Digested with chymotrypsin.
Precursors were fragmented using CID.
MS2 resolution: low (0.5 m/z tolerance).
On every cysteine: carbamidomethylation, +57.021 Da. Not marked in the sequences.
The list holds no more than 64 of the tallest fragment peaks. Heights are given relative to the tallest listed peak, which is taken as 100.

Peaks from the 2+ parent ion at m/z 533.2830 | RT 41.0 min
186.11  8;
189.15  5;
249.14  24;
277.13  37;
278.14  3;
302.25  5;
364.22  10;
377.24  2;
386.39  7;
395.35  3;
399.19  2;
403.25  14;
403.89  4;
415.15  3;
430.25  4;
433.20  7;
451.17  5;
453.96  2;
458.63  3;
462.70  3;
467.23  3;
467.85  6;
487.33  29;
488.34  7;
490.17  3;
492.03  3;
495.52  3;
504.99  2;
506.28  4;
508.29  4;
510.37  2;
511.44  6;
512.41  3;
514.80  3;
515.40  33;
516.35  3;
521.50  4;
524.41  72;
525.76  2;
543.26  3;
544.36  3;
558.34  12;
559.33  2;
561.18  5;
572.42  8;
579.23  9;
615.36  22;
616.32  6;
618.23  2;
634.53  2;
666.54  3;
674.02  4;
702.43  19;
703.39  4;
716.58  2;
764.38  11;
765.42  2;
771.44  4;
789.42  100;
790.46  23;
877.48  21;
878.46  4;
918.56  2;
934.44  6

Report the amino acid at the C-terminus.
It is leucine or isoleucine (L/I).

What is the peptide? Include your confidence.
FESSGAGKIGL
Match probability: 0.99

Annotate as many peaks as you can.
{"y2": 189.15, "y3": 302.25, "y4": 430.25, "y5": 487.33, "y6": 558.34, "y7": 615.36, "y8": 702.43, "y9": 789.42, "y10": 918.56, "b2": 277.13, "b3": 364.22, "b4": 451.17, "b5": 508.29, "b6": 579.23, "b8": 764.38, "b9": 877.48, "b10": 934.44, "y9-H2O": 771.44, "b4-H2O": 433.20, "b5-H2O": 490.17, "b6-H2O": 561.18, "b7-H2O": 618.23, "a2": 249.14, "parent-H2O^2": 524.41, "y5+i": 488.34, "y6+i": 559.33, "y7+i": 616.32, "y8+i": 703.39, "b8+i": 765.42, "y9+i": 790.46, "b9+i": 878.46}

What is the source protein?
Keratin, type I cytoskeletal 9 (KRT9, P35527), residues 465 to 475.

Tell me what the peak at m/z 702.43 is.
The peak at m/z 702.43 is y8: the last 8 residues (SGAGKIGL), charge 1+.

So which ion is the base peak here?
m/z 789.42, ion y9, the last 9 residues (SSGAGKIGL), charge 1+.

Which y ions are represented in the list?
y2, y3, y4, y5, y6, y7, y8, y9 and y10.